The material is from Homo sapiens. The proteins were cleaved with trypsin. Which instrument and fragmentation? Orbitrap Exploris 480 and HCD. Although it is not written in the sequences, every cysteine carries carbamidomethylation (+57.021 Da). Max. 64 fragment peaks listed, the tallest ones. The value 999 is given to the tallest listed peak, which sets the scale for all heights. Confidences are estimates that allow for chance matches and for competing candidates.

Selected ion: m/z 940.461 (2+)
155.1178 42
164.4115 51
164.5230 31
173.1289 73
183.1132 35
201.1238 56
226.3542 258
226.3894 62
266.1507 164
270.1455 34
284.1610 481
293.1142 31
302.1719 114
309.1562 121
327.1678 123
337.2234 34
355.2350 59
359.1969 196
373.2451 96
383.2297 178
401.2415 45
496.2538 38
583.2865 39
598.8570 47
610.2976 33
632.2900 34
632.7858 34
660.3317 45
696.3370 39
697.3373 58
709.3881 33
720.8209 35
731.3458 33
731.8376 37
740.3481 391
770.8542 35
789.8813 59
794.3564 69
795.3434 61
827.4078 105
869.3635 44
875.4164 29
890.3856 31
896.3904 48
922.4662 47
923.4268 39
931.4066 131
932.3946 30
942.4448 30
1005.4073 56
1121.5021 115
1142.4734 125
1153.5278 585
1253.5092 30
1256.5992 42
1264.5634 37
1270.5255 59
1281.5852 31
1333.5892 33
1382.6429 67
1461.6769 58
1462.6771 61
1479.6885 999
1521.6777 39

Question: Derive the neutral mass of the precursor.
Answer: 1878.907 Da = 2 × (m/z − 1.00728).

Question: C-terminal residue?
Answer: Lysine, symbol K.

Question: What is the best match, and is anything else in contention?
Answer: {"ISTVPTQPDNPFSHPDK": "99%"}

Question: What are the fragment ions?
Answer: a2+ = 173.13, b2-H2O+ = 183.11, b2+ = 201.12, b3-H2O+ = 284.16, b3+ = 302.17, internal PTQ-H2O = 309.16, internal PTQ = 327.17, y3+ = 359.20, a4+ = 373.25, b4-H2O+ = 383.23, b4+ = 401.24, y4+ = 496.25, y5+ = 583.29, y11-H2O++ = 632.29, y11-NH3++ = 632.79, b7-H2O+ = 709.39, y13-H2O++ = 731.35, y13-NH3++ = 731.84, y13++ = 740.35, y14++ = 789.88, y7+ = 827.41, y16-NH3++ = 875.42, b9-NH3+ = 922.47, y8-H2O+ = 923.43, y10+ = 1153.53, y11-NH3+ = 1264.56, y11+ = 1281.59, y12+ = 1382.64, y13-H2O+ = 1461.68, y13-NH3+ = 1462.68, y13+ = 1479.69

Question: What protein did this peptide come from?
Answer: Isoform 4 of Synaptotagmin-like protein 2 (SYTL2, Q9HCH5-6), residues 555 to 571; number of other genes with the same peptide: 1.

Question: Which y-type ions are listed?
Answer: y3, y4, y5, y7, y10, y11, y12, y13 and y14.

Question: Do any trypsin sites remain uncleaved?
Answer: Missed cleavages: none.